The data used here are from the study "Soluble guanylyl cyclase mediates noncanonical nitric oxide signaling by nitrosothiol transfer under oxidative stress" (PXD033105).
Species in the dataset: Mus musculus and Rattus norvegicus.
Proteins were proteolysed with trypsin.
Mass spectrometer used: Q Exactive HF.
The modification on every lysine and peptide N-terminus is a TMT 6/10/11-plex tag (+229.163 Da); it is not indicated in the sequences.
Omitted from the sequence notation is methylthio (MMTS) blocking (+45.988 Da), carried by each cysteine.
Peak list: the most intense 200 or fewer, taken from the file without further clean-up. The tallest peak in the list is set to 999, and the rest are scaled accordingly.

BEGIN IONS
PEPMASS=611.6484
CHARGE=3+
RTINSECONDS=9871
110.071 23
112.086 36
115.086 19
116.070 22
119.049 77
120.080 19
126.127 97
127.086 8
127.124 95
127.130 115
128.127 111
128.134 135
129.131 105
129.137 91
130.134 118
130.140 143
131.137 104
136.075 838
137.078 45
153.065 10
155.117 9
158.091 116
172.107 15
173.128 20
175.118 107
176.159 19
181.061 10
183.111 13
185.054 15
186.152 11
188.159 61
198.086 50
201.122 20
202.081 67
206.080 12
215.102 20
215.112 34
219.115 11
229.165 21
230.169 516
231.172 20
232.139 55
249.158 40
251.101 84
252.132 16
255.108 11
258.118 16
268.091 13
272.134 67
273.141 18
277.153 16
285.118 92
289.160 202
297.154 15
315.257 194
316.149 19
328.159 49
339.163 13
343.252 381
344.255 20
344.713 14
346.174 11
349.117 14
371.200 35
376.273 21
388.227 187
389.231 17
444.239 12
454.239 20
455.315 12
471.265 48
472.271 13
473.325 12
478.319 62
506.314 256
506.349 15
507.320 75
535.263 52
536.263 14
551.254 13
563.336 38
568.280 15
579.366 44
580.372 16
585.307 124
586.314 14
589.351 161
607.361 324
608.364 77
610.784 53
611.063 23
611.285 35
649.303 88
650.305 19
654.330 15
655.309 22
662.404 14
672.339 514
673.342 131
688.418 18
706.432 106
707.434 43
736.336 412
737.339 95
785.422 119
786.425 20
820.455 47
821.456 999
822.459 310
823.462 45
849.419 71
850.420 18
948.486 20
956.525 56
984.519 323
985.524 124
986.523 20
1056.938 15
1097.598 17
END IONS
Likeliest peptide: LYTVDYLSNM(ox)VGGR
Confidence in the match: 99%
Chemical formula: C78[13C]4H130N19[15N]O25S
Calculated mass: 1831.9341 Da
Mass error: -5.9 ppm
Backbone bonds with an ion: 13 of 13
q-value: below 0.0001
Measured neutral mass: 1831.923 Da
Residues whose order the peaks leave open: none
Annotated peaks: 175.118 (y1) | 232.139 (y2) | 289.160 (y3) | 388.227 (y4) | 535.263 (y5) | 649.303 (y6) | 736.336 (y7) | 849.419 (y8) | 343.252 (b1) | 506.314 (b2) | 607.361 (b3) | 706.432 (b4) | 821.456 (b5) | 984.519 (b6) | 1097.598 (b7) | 158.091 (y1-NH3) | 215.112 (y2-NH3) | 272.134 (y3-NH3) | 371.200 (y4-NH3) | 471.265 (y5-CH4SO) | 585.307 (y6-CH4SO) | 672.339 (y7-CH4SO) | 785.422 (y8-CH4SO) | 948.486 (y9-CH4SO) | 655.309 (y12-H2O 2+) | 589.351 (b3-H2O) | 688.418 (b4-H2O) | 315.257 (a1) | 478.319 (a2) | 579.366 (a3) | 956.525 (a6) | 173.128 (TV-CO internal) | 183.111 (TV-H2O internal) | 201.122 (TV internal) | 202.081 (SN internal) | 215.102 (VD internal) | 249.158 (YL-CO internal) | 277.153 (YL internal) | 316.149 (TVD internal) | 349.117 (SNM(ox) internal) | 112.086 (imm(R-NH3)) | 136.075 (imm(Y)) | 230.169 (intact tag) | 126.127 (tag reporter) | 127.124 (tag reporter) | 127.130 (tag reporter) | 128.127 (tag reporter) | 128.134 (tag reporter) | 129.131 (tag reporter) | 129.137 (tag reporter) | 130.134 (tag reporter) | 130.140 (tag reporter) | 131.137 (tag reporter) | 137.078 (imm(Y) isotope) | 231.172 (intact tag isotope) | 344.255 (b1 isotope) | 389.231 (y4 isotope) | 472.271 (y5-CH4SO isotope) | 507.320 (b2 isotope) | 536.263 (y5 isotope) | 580.372 (a3 isotope) | 586.314 (y6-CH4SO isotope) | 608.364 (b3 isotope) | 650.305 (y6 isotope) | 673.342 (y7-CH4SO isotope) | 707.434 (b4 isotope) | 737.339 (y7 isotope) | 786.425 (y8-CH4SO isotope) | 822.459 (b5 isotope) | 823.462 (b5 2nd isotope) | 850.420 (y8 isotope) | 985.524 (b6 isotope) | 986.523 (b6 2nd isotope)